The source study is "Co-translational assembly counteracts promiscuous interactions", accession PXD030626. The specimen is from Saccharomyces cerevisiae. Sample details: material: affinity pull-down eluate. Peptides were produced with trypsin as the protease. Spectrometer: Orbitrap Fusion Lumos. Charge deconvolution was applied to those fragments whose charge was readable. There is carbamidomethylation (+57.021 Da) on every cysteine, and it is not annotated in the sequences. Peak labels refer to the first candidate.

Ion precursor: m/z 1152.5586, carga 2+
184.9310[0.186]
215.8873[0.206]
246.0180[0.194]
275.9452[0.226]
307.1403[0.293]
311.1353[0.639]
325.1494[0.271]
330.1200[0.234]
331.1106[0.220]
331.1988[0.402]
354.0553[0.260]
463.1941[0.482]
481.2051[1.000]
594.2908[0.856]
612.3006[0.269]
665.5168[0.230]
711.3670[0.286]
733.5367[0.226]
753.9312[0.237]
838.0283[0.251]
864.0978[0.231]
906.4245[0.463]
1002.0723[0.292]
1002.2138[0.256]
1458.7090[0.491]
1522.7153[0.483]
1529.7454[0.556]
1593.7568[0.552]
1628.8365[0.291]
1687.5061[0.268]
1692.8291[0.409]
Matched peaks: 331.20: y3; 906.42: y8; 1522.72: y14; 1593.76: y15; 1692.83: y16; 311.14: b3; 612.30: b6; 711.37: b7; 1529.75: b15; 481.21: b5-H2O; 594.29: b6-H2O
Match: [+27.9949]-QPGSTIVAGDIM[+15.9949]AIMTLDDPSK (confidence 40%)
Precursor neutral mass: 2303.103 Da